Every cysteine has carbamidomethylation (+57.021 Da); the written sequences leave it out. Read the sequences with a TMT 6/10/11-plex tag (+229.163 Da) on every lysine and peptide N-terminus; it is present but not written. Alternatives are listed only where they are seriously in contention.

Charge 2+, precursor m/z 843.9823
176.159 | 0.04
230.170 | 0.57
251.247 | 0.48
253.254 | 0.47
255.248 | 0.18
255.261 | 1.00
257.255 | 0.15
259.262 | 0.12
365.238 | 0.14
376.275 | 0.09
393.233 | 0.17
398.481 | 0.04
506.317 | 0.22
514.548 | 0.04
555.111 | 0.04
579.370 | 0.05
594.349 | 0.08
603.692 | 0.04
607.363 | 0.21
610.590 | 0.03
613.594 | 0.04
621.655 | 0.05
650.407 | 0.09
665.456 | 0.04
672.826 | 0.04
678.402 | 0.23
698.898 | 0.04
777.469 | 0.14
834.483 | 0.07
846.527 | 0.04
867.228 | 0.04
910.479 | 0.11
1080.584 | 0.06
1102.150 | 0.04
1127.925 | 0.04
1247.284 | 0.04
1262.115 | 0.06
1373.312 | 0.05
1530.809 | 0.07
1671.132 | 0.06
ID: YLTAVGSTASMK (confidence 0.99)
Modifications: only the fixed ones | Monoisotopic mass: 1685.9428 Da | Error: +4.3 ppm | Share of listed intensity explained: 40% | Residues the ladder does not order: S7-A9, S10-M11
Ion assignments:
176.159 | 0.04 (?)
230.170 | 0.57 (whole tag)
251.247 | 0.48 (?)
253.254 | 0.47 (?)
255.248 | 0.18 (?)
255.261 | 1.00 (?)
257.255 | 0.15 (?)
259.262 | 0.12 (?)
365.238 | 0.14 (a1)
376.275 | 0.09 (y1)
393.233 | 0.17 (b1)
398.481 | 0.04 (?)
506.317 | 0.22 (b2)
514.548 | 0.04 (?)
555.111 | 0.04 (?)
579.370 | 0.05 (a3)
594.349 | 0.08 (y3)
603.692 | 0.04 (?)
607.363 | 0.21 (b3)
610.590 | 0.03 (?)
613.594 | 0.04 (?)
621.655 | 0.05 (?)
650.407 | 0.09 (a4)
665.456 | 0.04 (?)
672.826 | 0.04 (?)
678.402 | 0.23 (b4)
698.898 | 0.04 (?)
777.469 | 0.14 (b5)
834.483 | 0.07 (b6)
846.527 | 0.04 (?)
867.228 | 0.04 (?)
910.479 | 0.11 (y7)
1080.584 | 0.06 (y9)
1102.150 | 0.04 (?)
1127.925 | 0.04 (?)
1247.284 | 0.04 (?)
1262.115 | 0.06 (?)
1373.312 | 0.05 (?)
1530.809 | 0.07 (?)
1671.132 | 0.06 (?)

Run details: Taxonomy: Mytilus galloprovincialis. Conditions of this sample: run type: fraction series; material: hemocytes; tmt mix: 5 control and 5 Vibrio splendidus infected pools; fraction: high pH fraction 7. Digested with trypsin. Spectrometer: LTQ Orbitrap Elite.